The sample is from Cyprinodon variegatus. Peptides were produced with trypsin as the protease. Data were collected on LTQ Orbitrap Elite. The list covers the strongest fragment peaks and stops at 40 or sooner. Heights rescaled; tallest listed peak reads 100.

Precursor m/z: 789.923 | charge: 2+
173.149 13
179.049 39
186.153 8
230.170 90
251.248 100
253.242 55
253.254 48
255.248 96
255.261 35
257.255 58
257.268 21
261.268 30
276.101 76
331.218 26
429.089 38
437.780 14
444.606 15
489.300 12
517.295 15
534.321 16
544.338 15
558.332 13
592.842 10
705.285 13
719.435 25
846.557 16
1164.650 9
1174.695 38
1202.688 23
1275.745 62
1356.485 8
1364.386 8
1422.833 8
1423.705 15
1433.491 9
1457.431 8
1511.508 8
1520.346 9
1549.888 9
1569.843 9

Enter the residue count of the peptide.
Its length is 10 residues.

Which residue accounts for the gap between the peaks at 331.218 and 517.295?
For a gap of 186.077, the match is tryptophan (W), with residue mass 186.079.

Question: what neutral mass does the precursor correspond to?
1577.831 Da, where the mass equals 2 times (m/z − 1.00728).

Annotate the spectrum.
{"179.049": "y1", "230.170": "whole tag", "276.101": "y2", "331.218": "b1", "489.300": "a2", "517.295": "b2", "558.332": "b6^2+", "592.842": "b7-18^2+", "705.285": "y7", "846.557": "a3", "1174.695": "a7", "1202.688": "b7"}

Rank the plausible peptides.
(+229.16)-TWK(+229.16)PGSSTPC(+57.02) (confident, 99%)

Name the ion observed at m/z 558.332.
The ion b6^2+ accounts for m/z 558.332: the first 6 residues (TWKPGS), charge 2+.